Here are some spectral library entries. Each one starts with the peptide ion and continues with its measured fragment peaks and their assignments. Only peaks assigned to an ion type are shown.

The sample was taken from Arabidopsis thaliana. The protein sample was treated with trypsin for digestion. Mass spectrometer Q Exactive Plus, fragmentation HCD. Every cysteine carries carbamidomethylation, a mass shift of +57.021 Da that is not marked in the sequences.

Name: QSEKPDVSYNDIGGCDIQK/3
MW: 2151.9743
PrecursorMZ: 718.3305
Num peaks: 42
101.071 16 a1
102.056 10 imm(E)
129.102 72 y1-H2O
130.087 11 y1-NH3
133.043 10 imm(C(cam))
136.076 95 imm(Y)
147.113 18 y1
171.113 8 IG internal
185.092 8 PD-CO internal
198.087 9 b2-H2O
201.123 24 DI-CO internal
213.087 25 PD internal
216.097 7 b2
223.108 26 SY-CO internal
229.118 9 DI internal
230.078 11 ND internal
242.150 11 IQ internal
251.102 12 SY internal
257.160 16 y2-H2O
258.144 26 y2-NH3
275.081 10 GGC internal
275.171 18 y2
276.064 9 CD internal
312.157 10 PDV internal
327.130 11 b3-H2O
333.086 9 GCD internal
388.257 14 y3
390.107 25 GGCD internal
393.139 9 YND internal
455.226 11 b4-H2O
480.173 8 SYND internal
623.273 16 b11-H2O++
663.311 8 y5
668.287 8 b6-NH3
720.334 17 y6
767.358 13 b7-NH3
777.356 100 y7
784.375 7 b7
854.383 9 b8-NH3
890.441 13 y8
1005.471 13 y9
1246.511 8 b11-NH3
Match confidence: very strong, 99%